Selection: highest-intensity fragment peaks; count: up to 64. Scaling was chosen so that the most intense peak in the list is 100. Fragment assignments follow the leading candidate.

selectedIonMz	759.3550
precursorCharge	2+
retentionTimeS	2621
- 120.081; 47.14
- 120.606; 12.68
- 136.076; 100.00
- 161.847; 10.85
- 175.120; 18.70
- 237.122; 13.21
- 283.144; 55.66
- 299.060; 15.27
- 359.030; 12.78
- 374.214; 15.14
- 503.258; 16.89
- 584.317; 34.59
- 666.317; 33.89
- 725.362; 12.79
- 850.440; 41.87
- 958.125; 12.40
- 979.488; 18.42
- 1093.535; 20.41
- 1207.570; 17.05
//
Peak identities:
136.076  imm Y
283.144  a2
120.081  imm F
850.440  y6
666.317  y5
1093.535  y8
175.120  y1
979.488  y7
1207.570  y9
503.258  y4
374.214  y3
ID: YFNNEK[+56.0262]YEAQR
Reliability: 0.90
Mods: propionylation on K6 | Calculated mass: 1516.6947 Da | Precursor mass error: +0.5 ppm | Share of listed intensity explained: 76% | Organism: Mus musculus | Precursor neutral mass: 1516.695 Da | Order taken from the database: Y1-F2, A9-Q10

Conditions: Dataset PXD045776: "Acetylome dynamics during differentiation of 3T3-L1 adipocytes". The analysed material came from Mus musculus. Recorded for this sample: strain: 3T3-L1; material: differentiating adipocyte cells; extract: acetyl-lysine peptide immunoaffinity enrichment. Peptides were generated by digestion with trypsin. Note that the instrument was Q Exactive HF.